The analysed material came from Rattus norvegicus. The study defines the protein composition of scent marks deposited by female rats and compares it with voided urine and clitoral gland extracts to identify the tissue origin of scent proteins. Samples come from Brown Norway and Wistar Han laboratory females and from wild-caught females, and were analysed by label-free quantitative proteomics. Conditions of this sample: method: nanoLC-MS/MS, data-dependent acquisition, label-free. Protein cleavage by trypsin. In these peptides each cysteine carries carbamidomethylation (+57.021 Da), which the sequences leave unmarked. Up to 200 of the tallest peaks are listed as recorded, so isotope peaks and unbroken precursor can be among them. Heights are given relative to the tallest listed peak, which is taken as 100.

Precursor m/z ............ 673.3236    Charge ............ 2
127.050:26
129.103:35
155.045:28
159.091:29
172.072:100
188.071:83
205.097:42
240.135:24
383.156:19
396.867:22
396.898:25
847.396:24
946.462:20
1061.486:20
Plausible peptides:
1) GNLDVDKLNGDW (probable, 90%)
Mods: none | Chemical formula: C58H88N16O21 | Bonds covered: 5 of 11 | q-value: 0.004 | Residues whose order the peaks leave open: G1-N2, D6-D11
Explained peaks:
b2 172.072
y1 205.097
imm(W) 159.091
b2-NH3 155.045
y7 847.396
y8 946.462
y9 1061.486
b4-NH3 383.156